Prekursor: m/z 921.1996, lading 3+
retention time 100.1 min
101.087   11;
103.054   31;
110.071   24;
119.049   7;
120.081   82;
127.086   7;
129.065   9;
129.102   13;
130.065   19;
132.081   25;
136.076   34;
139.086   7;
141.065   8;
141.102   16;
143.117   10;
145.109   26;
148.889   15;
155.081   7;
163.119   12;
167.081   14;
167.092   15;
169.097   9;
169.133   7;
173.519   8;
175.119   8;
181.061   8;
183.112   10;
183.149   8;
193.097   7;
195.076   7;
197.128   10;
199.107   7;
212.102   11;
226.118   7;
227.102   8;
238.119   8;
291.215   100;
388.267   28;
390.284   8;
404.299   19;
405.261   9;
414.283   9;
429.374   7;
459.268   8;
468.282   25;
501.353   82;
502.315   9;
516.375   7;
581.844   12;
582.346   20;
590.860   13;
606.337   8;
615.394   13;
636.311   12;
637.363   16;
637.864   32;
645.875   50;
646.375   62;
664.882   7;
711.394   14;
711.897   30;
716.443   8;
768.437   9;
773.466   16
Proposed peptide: [iTRAQ4plex]-K[iTRAQ4plex]VTFNGLNQMIVIELGTNPLK[iTRAQ4plex] (99%)
PTMs: an iTRAQ 4-plex tag on the N-terminus, an iTRAQ 4-plex tag on K1 and an iTRAQ 4-plex tag on K21
Molecular formula: C117[13C]9H213N30[15N]3O33S
Calculated monoisotopic mass: 2760.5937 Da
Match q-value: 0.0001
Organism: Homo sapiens
Neutral mass: 2760.577 Da
Peak identities:
mz,ion
120.081,immonium F
145.109,whole tag
291.215,y1
404.299,y2
468.282,b6++
501.353,y3
516.375,b2
581.844,b8++
615.394,y4
637.363,b9-NH3++
645.875,b9++
646.375,b9++ isotope
711.394,b10++
716.443,y5
773.466,y6

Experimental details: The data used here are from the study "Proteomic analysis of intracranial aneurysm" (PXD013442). This one is from Homo sapiens. The study examines the proteomic basis of intracranial aneurysm formation, rupture and subsequent cerebral vasospasm. Pooled brain vessel tissue and serum from three patient subgroups with intracranial aneurysm and a control group without cerebrovascular disorder were compared by iTRAQ labelling, with each run holding all four groups. The proteins were cleaved with trypsin. Spectra were acquired by HCD fragmentation; the instrument was LTQ Orbitrap.